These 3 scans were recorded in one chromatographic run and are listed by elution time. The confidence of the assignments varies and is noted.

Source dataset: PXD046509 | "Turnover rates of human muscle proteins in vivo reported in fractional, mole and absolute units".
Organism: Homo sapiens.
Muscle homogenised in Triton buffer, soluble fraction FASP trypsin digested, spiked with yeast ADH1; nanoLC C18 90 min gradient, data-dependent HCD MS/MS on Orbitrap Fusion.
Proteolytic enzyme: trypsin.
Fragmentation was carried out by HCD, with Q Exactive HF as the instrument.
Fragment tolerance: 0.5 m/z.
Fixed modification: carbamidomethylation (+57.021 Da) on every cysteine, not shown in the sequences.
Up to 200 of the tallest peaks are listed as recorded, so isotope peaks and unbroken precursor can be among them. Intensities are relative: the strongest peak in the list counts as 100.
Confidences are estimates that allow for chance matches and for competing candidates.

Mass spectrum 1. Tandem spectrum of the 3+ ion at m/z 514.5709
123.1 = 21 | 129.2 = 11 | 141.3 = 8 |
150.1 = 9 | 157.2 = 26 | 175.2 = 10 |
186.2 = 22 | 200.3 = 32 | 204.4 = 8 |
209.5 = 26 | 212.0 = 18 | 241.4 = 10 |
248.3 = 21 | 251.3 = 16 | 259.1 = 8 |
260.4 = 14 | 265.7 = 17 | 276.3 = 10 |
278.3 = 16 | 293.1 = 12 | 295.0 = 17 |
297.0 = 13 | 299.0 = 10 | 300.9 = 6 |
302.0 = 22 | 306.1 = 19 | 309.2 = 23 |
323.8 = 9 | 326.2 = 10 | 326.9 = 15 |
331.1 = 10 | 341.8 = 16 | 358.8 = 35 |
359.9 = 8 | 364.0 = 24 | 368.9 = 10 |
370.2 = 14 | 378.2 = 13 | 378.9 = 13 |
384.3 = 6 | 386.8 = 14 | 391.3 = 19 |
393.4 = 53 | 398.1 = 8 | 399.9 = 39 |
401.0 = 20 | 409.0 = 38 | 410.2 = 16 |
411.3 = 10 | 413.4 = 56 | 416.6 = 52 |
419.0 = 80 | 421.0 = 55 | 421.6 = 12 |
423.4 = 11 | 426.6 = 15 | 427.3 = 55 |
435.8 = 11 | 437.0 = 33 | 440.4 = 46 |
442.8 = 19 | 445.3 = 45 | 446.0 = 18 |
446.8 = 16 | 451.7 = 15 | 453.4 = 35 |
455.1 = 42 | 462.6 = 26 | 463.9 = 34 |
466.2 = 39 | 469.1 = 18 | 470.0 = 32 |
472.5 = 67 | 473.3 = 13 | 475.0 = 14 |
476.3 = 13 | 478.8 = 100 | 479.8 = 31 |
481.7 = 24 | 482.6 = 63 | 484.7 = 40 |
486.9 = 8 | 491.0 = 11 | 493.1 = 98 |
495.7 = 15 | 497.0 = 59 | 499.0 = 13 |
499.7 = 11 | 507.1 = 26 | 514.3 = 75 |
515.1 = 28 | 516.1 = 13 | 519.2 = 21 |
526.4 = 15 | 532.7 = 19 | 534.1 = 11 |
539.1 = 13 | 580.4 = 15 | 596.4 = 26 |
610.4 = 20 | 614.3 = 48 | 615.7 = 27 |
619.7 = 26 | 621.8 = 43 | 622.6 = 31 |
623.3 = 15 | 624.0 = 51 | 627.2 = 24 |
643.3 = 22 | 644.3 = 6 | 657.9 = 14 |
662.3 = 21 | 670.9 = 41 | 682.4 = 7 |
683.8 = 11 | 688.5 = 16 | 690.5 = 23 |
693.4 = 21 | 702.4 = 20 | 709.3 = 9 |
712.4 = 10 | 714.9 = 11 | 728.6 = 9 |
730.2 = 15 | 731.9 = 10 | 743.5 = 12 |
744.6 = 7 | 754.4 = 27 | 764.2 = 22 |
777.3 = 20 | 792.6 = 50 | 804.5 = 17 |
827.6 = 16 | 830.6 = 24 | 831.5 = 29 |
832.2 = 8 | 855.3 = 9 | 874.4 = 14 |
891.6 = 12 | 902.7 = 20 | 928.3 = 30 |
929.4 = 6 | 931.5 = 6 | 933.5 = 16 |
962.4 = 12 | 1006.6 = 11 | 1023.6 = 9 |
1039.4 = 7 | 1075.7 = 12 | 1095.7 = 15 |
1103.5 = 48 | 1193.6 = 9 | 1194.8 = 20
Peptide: no peptide assigned

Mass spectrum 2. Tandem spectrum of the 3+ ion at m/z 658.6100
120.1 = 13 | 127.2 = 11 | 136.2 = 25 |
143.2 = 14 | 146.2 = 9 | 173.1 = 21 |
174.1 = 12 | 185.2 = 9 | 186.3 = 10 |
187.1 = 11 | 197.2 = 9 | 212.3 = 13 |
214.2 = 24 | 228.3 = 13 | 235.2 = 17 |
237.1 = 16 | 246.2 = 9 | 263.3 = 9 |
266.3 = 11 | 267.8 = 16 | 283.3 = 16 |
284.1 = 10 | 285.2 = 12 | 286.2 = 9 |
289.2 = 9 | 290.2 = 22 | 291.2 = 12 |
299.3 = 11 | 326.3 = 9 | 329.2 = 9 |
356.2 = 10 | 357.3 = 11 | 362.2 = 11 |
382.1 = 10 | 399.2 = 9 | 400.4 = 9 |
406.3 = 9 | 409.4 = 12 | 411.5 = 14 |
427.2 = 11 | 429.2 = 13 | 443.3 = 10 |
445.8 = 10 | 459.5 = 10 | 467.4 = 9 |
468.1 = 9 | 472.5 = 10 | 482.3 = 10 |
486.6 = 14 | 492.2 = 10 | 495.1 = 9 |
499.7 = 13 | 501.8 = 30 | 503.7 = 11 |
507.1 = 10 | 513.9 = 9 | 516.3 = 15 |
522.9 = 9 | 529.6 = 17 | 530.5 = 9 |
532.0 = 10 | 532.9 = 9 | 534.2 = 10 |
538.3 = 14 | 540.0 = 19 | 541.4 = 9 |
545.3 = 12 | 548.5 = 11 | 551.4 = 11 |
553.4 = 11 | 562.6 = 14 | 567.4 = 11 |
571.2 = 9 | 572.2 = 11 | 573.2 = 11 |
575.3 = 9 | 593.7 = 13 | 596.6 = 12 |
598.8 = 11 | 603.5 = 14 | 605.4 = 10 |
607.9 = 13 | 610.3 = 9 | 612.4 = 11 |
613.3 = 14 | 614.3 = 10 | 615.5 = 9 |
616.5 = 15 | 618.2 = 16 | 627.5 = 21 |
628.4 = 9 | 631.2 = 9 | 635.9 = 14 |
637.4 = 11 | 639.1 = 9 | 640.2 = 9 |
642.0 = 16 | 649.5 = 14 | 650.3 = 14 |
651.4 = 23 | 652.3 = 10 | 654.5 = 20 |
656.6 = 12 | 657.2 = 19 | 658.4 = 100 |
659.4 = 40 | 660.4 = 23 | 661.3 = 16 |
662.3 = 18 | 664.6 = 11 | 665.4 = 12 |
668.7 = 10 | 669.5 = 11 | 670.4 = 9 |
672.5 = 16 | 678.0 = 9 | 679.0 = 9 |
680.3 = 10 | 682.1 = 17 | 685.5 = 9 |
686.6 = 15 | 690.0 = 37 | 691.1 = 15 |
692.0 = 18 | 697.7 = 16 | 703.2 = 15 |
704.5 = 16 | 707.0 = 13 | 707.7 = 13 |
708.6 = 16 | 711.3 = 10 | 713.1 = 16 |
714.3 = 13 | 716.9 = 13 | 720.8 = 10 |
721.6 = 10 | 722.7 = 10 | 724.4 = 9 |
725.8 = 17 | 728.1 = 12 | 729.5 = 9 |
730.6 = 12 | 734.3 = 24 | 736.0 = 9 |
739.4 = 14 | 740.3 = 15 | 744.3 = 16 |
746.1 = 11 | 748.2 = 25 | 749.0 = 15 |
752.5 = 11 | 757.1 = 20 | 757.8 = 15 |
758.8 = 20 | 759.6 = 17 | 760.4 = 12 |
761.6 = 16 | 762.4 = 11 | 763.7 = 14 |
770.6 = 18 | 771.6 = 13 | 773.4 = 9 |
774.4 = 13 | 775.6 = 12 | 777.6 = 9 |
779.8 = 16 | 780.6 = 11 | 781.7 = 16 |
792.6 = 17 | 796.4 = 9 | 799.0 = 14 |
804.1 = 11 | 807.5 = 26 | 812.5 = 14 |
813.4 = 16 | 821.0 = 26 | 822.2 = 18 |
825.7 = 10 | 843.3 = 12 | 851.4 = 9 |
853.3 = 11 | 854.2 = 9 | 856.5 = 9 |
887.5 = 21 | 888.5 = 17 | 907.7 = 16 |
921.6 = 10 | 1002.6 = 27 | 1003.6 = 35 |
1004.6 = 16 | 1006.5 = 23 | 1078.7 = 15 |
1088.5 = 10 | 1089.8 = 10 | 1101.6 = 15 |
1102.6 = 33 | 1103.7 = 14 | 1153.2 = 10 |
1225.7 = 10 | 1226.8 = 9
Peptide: no reliable match

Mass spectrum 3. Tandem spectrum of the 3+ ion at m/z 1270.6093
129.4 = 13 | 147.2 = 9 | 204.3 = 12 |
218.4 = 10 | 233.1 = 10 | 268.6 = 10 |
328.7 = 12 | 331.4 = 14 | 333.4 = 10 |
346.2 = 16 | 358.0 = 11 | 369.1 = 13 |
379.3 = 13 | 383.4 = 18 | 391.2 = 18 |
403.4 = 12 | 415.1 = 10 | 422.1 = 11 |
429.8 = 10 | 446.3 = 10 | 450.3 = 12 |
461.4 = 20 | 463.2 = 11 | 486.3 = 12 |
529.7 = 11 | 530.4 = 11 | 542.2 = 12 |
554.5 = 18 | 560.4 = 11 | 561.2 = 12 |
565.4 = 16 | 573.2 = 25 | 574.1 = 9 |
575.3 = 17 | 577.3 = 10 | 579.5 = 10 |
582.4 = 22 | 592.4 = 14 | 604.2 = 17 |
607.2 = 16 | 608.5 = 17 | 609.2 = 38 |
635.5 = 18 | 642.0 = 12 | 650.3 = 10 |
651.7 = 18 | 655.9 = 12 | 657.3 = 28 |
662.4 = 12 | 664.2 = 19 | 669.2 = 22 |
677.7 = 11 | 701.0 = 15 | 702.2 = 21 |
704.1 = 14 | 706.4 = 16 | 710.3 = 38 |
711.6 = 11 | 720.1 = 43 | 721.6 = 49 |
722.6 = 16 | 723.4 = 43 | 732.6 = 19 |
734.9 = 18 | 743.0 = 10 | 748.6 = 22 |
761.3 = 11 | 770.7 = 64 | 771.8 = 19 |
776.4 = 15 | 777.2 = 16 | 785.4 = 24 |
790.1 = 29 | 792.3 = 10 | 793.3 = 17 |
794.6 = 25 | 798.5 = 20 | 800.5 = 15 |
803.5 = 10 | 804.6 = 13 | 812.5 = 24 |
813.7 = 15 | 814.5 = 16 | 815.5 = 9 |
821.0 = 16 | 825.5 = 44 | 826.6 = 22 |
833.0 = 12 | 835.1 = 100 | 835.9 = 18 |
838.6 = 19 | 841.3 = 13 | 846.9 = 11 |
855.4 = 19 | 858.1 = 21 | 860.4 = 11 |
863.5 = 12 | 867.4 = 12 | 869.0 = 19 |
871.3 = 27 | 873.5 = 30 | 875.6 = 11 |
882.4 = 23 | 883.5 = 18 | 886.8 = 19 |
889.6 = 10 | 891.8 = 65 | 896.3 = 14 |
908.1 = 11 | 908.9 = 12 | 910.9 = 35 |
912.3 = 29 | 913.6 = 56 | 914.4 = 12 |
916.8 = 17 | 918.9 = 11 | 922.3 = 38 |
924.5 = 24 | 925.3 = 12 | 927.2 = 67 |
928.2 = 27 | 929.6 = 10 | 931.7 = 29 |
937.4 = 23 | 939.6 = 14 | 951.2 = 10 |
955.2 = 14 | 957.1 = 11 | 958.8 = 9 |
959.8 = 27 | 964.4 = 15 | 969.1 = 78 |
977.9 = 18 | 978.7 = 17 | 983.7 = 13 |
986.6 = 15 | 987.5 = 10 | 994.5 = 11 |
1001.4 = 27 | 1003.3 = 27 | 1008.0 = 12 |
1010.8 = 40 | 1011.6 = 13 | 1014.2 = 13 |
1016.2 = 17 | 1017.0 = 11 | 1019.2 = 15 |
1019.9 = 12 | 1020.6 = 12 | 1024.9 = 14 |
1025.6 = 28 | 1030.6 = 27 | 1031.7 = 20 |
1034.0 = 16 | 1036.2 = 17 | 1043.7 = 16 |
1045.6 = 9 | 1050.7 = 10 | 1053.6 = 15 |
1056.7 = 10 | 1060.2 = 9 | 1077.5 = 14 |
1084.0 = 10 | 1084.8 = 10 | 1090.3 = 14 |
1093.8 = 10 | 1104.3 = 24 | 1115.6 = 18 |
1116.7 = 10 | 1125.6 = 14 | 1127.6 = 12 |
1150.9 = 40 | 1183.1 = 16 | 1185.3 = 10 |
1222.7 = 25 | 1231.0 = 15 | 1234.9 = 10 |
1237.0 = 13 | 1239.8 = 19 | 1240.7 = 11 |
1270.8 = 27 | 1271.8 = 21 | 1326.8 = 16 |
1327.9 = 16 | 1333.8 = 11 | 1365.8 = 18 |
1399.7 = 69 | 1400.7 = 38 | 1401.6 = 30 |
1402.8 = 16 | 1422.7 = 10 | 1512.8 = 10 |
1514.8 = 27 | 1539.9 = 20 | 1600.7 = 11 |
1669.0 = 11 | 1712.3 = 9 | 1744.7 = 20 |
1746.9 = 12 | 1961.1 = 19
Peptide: NDKPVRPGQYDGLVELATICALCNDSSLDFNEAK
Posterior probability: 0.99
Assignments: 147.2 = y1, 461.4 = y4, 608.5 = y5, 723.4 = y6, 1010.8 = y9, 1125.6 = y10, 1239.8 = y11, 1399.7 = y12, 1512.8 = y13, 554.5 = b5, 710.3 = b6, 1327.9 = b12, 1539.9 = b14, 770.7 = b14^2+, 1669.0 = b15, 835.1 = b15^2+, 891.8 = b16^2+, 927.2 = b17^2+, 977.9 = b18^2+, 1011.6 = y9 13C, 1240.7 = y11 13C